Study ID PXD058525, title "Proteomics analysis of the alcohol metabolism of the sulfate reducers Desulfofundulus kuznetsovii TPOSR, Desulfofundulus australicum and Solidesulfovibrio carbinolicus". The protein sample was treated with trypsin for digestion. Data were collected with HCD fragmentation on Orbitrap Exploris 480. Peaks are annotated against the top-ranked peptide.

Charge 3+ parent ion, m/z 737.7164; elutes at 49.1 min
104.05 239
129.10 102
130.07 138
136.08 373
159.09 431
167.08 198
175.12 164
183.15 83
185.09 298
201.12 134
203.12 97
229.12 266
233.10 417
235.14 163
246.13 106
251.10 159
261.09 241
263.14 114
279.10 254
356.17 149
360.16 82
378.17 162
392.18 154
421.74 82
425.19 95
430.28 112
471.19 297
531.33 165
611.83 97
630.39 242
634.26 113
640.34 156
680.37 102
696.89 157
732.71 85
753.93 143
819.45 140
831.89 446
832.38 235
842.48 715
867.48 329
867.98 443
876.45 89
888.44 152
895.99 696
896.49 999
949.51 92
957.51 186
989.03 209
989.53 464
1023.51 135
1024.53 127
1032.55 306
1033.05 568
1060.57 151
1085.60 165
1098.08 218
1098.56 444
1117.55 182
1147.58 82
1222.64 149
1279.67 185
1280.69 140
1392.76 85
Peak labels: imm M at 104.05; imm W at 159.09; y1 at 175.12; y8(2+) at 421.74; y4 at 430.28; y5 at 531.33; y11(2+) at 611.83; y6 at 630.39; y12(2+) at 640.34; y13(2+) at 696.89; b15-H2O(2+) at 831.89; b15-NH3(2+) at 832.38; y8 at 842.48; y16(2+) at 867.48; y16(2+) 13C at 867.98; y17(2+) at 895.99; y17(2+) 13C at 896.49; y9 at 957.51; y18(2+) at 989.03; y18(2+) 13C at 989.53; y19(2+) at 1032.55; y10 at 1085.60; y11 at 1222.64; y12 at 1279.67; y13 at 1392.76
Proposed peptides:
#1 M[Oxidation]SWGPMLLGHKDPDVTAAIR [fairly confident, 85%]
Chemical formula: C97H155N27O28S2
Monoisotopic mass: 2210.0976 Da
Mass error: +13.4 ppm
Backbone bonds with an ion: 14 of 19
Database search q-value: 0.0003
Protein match: Glutamate-1-semialdehyde 2,1-aminomutase (hemL, A0A4P6HX69)
Protein positions: 57-76
Specificity: one end was not made by the enzyme
Stretches of unproven order: P5-L7, P13-D14, A17-I19